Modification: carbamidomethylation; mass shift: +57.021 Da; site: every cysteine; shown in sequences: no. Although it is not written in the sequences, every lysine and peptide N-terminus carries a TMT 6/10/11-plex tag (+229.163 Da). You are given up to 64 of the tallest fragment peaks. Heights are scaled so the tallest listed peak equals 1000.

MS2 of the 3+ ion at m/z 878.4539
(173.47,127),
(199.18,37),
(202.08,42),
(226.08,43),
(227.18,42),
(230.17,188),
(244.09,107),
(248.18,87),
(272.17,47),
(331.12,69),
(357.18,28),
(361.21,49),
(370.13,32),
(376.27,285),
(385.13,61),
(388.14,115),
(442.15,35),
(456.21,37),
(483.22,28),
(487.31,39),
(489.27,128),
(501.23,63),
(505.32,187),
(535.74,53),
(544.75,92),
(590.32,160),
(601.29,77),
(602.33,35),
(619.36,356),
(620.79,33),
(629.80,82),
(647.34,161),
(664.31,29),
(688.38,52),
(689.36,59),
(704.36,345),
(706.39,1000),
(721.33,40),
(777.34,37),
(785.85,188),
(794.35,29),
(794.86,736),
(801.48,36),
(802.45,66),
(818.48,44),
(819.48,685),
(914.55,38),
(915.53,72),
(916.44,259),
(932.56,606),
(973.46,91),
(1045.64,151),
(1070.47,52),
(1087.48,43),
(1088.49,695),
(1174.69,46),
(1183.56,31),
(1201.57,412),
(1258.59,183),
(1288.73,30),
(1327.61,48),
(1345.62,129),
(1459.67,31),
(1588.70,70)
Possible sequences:
1. MQTGGPDGDLGSNEILLSNEK: firm, 99%
Formula: C105[13C]8H187N27[15N]2O40S
Theoretical neutral mass: 2632.3420 Da
Precursor error: -0.8 ppm
Explained intensity: 79%
Bond coverage: 19 of 20
Measured neutral mass: 2632.340 Da
Annotation:
- 376.27: y1 +K
- 505.32: y2 +E
- 619.36: y3 +N
- 706.39: y4 +S
- 819.48: y5 +L
- 932.56: y6 +L
- 1045.64: y7 +I
- 1174.69: y8 +E
- 1288.73: y9 +N
- 688.38: y10^2 +S
- 361.21: b1 +M
- 489.27: b2 +Q
- 590.32: b3 +T
- 647.34: b4 +G
- 704.36: b5 +G
- 916.44: b7 +PD
- 973.46: b8 +G
- 1088.49: b9 +D
- 1201.57: b10 +L
- 1258.59: b11 +G
- 1345.62: b12 +S
- 1459.67: b13 +N
- 1588.70: b14 +E
- 487.31: y2-18
- 602.33: y3-17
- 689.36: y4-17
- 802.45: y5-17
- 914.55: y6-18
- 915.53: y6-17
- 1070.47: b9-18
- 1183.56: b10-18
- 1327.61: b12-18
- 199.18: internal IL-28
- 202.08: internal SN
- 226.08: internal NE-18
- 227.18: internal IL
- 244.09: internal NE
- 331.12: internal SNE
- 357.18: internal NEI
- 385.13: internal PDGD
- 388.14: internal GSNE
- 230.17: whole tag

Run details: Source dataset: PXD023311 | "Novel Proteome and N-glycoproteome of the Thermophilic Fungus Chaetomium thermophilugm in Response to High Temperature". The biological material was derived from Thermochaetoides thermophila. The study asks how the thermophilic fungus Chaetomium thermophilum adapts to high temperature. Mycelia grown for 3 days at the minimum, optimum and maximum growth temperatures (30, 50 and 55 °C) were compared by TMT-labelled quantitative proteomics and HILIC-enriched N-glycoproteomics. Recorded for this sample: strain: CGMCC 3.17990; material: mycelium; medium: CCM medium; time: 3 days growth; temperature: 30, 50 and 55 °C mixed in one TMT set; fraction: 8. Protease for the digest: trypsin. Fragmentation: HCD; instrument: Q Exactive Plus.